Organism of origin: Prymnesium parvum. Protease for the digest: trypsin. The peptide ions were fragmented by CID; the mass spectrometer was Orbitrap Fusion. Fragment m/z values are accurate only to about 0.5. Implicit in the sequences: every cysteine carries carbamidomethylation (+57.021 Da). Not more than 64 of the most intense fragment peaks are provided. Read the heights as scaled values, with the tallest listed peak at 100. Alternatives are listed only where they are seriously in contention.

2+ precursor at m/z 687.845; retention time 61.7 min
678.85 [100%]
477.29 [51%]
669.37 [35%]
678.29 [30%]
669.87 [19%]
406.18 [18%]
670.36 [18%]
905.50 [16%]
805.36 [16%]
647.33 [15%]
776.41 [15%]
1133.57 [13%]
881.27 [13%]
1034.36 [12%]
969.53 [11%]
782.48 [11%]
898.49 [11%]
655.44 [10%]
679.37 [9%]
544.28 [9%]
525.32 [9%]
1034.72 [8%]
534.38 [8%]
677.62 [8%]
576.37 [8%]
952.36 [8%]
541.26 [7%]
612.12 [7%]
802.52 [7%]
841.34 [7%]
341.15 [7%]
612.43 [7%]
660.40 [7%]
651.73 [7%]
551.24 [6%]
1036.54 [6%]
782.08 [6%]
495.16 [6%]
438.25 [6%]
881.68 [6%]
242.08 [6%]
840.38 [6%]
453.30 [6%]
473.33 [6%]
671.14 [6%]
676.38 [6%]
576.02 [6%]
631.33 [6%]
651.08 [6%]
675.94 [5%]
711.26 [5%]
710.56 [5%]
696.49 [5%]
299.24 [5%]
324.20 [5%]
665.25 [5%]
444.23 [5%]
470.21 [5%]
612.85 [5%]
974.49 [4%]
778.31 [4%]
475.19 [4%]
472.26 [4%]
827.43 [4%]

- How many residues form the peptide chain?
  Number of residues: 12.

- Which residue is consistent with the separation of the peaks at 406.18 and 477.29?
  The interval measures 71.11 and matches alanine (A), residue mass 71.04.

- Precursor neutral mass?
  Take the m/z, subtract 1.00728, multiply what remains by 2, and you get 1373.675 Da.

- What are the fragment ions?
  y3 = 406.18, y4 = 477.29, y5 = 576.37, y6 = 647.33, y7 = 776.41, y8 = 905.50, y10 = 1133.57, b2 = 242.08, b3 = 341.15, b4 = 470.21, b8 = 898.49, b9 = 969.53, b6-17 = 711.26, b7-17 = 782.48, parent-18^2+ = 678.85

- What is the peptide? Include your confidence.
  #1 QLVEEEAVACVK 99%

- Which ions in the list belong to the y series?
  y3, y4, y5, y6, y7, y8 and y10.

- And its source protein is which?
  AB hydrolase-1 domain-containing protein (AB1Y20_019542, A0AB34JS29), residues 170 to 181.

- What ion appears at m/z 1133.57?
  The signal at m/z 1133.57 is annotated y10: the last 10 residues (VEEEAVACVK), charge 1+.

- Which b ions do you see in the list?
  b2, b3, b4, b8 and b9.